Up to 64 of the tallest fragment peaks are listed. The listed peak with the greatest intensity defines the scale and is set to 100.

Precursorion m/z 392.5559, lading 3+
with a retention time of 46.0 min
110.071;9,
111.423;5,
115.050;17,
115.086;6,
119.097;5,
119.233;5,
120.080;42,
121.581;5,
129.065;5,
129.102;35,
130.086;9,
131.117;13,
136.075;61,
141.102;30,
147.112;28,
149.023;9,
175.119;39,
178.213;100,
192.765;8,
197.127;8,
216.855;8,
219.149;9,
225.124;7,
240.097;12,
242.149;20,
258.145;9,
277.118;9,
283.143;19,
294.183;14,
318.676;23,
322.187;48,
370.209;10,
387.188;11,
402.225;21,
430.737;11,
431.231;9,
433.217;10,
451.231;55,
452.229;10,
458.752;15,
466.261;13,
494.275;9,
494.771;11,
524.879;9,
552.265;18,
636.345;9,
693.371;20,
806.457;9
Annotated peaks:
175.119 → y_1
322.187 → y_2
451.231 → y_3
693.371 → y_4
806.457 → y_5
242.149 → b_2
370.209 → b_3
433.217 → y_3-H2O
458.752 → y_6-H2O(2+)
225.124 → b_2-NH3
466.261 → b_4-NH3
120.080 → immonium F
Proposed peptide: LQQLK(gg)EFR
Match probability: 0.99
Theoretical neutral mass: 1174.6459 Da | Precursor mass error: +0.0 ppm | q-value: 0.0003 | Protein's organism: Homo sapiens | Residues whose order the peaks leave open: L1-Q2

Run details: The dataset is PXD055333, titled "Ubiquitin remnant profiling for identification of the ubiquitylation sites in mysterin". The sample derives from Homo sapiens. The peptides come from proteins digested with trypsin. Spectra were acquired by HCD fragmentation; the instrument was Orbitrap Fusion Lumos.